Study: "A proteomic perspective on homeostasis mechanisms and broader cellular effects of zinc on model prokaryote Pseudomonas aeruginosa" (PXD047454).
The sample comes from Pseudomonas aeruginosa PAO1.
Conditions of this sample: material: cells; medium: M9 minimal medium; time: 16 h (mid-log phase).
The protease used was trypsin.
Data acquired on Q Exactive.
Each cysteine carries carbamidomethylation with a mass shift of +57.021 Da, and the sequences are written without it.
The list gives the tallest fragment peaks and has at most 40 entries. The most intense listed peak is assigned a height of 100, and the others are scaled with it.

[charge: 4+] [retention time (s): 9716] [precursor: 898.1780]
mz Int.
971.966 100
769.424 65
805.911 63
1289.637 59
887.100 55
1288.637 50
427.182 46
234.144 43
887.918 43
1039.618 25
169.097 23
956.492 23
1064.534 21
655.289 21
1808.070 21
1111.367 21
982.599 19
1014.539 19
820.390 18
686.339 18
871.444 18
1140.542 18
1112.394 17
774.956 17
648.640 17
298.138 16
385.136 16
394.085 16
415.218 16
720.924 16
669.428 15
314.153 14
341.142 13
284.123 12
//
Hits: {"LSDVLSGYIDPDDGSLPAEEVEPVNLKDDSADSK": 0.60}
What each peak is: y2 at 234.144 | y12 at 1288.637 | y16^2 at 887.918 | y18^2 at 971.966 | b4 at 415.218 | b3-H2O at 298.138 | internal PDDG at 385.136 | internal PAEE at 427.182 | internal PAEEVE at 655.289 | y12+i at 1289.637